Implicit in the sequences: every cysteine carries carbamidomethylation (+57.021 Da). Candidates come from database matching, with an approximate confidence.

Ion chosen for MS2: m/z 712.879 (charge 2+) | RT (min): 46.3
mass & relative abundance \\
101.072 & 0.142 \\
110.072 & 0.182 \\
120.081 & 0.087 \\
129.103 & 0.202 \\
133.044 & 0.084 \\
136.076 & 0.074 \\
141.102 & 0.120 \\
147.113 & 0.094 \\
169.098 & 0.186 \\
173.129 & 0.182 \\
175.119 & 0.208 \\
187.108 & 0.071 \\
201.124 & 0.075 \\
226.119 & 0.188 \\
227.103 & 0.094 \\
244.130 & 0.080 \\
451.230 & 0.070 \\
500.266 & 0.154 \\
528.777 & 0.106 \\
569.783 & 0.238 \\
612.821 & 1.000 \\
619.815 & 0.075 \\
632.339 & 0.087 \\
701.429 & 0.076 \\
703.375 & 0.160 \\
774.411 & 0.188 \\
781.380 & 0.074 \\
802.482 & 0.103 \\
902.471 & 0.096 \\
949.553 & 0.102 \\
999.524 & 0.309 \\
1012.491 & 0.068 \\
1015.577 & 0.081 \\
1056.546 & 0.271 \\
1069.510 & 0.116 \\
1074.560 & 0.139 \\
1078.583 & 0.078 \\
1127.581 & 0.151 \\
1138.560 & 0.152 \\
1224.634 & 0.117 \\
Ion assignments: [(175.12, "y1"), (632.34, "y6"), (703.38, "y7"), (774.41, "y8"), (902.47, "y10"), (999.52, "y11"), (500.27, "y11(2+)"), (1056.55, "y12"), (528.78, "y12(2+)"), (1127.58, "y13"), (1224.63, "y14"), (612.82, "y14(2+)"), (201.12, "b2"), (1074.56, "b13-18"), (173.13, "a2"), (141.10, "int(PA-28)"), (169.10, "int(PA)"), (226.12, "int(PAG)"), (451.23, "int(PAGPGA)")]
Best candidate: SLPAGPGAAALEGGTR
Confidence: confident, 99%
Other possibilities: none close
Modified residues: none; Calculated monoisotopic mass: 1423.7419 Da; Explained intensity: 63%; Species: Homo sapiens

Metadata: Species: Homo sapiens. Sample details: material: kidney tissue; method: LC-MS/MS, Q Exactive HF. Peptides were fragmented with HCD.